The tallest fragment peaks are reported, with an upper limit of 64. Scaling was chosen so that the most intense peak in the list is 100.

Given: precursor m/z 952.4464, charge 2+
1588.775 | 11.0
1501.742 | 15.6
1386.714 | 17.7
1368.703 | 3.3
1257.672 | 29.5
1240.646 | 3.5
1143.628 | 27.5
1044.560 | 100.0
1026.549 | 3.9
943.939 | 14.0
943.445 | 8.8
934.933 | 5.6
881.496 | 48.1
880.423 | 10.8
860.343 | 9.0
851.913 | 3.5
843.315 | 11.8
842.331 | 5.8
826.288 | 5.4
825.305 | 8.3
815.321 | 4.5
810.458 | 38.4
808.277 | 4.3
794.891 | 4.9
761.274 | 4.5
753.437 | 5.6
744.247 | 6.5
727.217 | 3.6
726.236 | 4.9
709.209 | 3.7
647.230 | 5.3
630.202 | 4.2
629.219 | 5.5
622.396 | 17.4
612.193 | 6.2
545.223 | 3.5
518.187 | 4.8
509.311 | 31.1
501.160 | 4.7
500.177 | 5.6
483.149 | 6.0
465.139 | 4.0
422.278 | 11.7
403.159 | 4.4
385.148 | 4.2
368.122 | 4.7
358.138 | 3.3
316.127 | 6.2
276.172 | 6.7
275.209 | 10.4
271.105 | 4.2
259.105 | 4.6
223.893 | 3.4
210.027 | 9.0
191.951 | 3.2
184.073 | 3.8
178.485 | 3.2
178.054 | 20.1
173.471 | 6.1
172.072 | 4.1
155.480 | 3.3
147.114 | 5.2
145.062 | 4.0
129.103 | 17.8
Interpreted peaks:
m/z 147.114: y1 +K
m/z 275.209: y2 +K
m/z 422.278: y3 +F
m/z 509.311: y4 +S
m/z 622.396: y5 +L
m/z 753.437: y6 +M
m/z 810.458: y7 +G
m/z 881.496: y8 +A
m/z 1044.560: y9 +Y
m/z 1143.628: y10 +V
m/z 1257.672: y11 +N
m/z 1386.714: y12 +E
m/z 1501.742: y13 +D
m/z 1588.775: y14 +S
m/z 794.891: y14^2
m/z 851.913: y15^2 +N
m/z 880.423: y16^2 +G
m/z 145.062: b2 +GS
m/z 316.127: b4 +GN
m/z 403.159: b5 +S
m/z 518.187: b6 +D
m/z 647.230: b7 +E
m/z 761.274: b8 +N
m/z 860.343: b9 +V
m/z 129.103: y1-H2O
m/z 1026.549: y9-H2O
m/z 1240.646: y11-NH3
m/z 1368.703: y12-H2O
m/z 184.073: b3-H2O
m/z 385.148: b5-H2O
m/z 500.177: b6-H2O
m/z 501.160: b6-NH3
m/z 629.219: b7-H2O
m/z 630.202: b7-NH3
m/z 744.247: b8-NH3
m/z 842.331: b9-H2O
m/z 843.315: b9-NH3
m/z 943.445: parent-H2O^2
m/z 943.939: parent-NH3^2
m/z 172.072: GN internal
m/z 259.105: SGN internal
m/z 276.172: FK internal
Sequence: GSGNSDENVYAGMLSFKK [secure, 99%]
PTMs: none; Elemental formula: C81H126N22O29S; Mass error: +0.0 ppm; Intensity explained: 82%; Backbone bonds with an ion: 16 of 17; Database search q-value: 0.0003; Residues whose order the peaks leave open: G1-S2

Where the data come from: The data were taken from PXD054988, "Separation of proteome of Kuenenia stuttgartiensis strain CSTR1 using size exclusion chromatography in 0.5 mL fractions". This one is from Candidatus Kuenenia stuttgartensis. Conditions of this sample: run type: fraction series; strain: CSTR1; material: cell extract; extract: size exclusion fraction F3 (0.5 mL); fraction: F3. The digestion used trypsin. Spectra from Orbitrap Fusion, fragmentation method HCD.